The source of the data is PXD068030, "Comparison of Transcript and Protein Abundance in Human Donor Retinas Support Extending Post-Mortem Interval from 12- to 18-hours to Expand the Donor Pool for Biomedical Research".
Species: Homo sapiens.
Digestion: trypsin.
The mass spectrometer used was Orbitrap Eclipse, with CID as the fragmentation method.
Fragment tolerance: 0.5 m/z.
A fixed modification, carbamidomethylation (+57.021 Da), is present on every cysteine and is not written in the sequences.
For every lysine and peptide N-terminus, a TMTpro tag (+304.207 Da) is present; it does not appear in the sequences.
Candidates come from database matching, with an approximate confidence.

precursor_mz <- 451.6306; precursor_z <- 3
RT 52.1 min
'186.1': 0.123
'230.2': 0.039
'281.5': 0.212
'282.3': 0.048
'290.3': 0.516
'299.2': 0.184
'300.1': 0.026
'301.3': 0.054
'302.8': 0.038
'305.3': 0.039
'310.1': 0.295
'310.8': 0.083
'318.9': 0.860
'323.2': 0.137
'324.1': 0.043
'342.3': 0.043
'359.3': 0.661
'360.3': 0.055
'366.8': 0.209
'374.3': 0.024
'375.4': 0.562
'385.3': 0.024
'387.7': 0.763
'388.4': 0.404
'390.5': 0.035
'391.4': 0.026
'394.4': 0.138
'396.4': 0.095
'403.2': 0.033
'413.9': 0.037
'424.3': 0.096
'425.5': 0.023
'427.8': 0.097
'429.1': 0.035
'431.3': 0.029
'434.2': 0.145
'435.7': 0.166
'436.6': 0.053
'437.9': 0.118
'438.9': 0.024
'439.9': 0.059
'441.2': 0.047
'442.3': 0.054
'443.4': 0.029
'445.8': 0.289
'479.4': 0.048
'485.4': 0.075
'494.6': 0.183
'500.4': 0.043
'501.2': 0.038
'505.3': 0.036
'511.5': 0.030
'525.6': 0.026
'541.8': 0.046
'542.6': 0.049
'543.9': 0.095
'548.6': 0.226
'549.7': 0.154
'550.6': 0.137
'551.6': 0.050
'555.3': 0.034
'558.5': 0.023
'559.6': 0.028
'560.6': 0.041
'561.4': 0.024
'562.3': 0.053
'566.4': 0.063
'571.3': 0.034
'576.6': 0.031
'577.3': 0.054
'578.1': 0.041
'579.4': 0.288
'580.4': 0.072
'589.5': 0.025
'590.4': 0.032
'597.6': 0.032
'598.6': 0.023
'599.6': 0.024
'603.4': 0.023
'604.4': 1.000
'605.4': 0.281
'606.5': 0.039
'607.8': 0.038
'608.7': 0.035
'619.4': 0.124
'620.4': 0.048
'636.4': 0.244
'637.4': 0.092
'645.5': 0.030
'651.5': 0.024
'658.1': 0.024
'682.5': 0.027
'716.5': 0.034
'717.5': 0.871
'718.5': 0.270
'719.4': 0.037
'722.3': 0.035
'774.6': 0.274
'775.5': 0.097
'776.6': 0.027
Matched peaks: 579.4 y2 +QK, 290.3 y2^2, 636.4 y3 +G, 318.9 y3^2, 375.4 y4^2 +L, 505.3 b2 +SL, 604.4 b3 +V, 717.5 b4 +L, 359.3 b4^2, 774.6 b5 +G, 387.7 b5^2, 619.4 y3-NH3, 445.8 precursor-H2O^3, 580.4 y2 iso1, 605.4 b3 iso1, 620.4 y3-NH3 iso1, 637.4 y3 iso1, 718.5 b4 iso1, 775.5 b5 iso1
Ranking:
- SLVLGQK [0.80]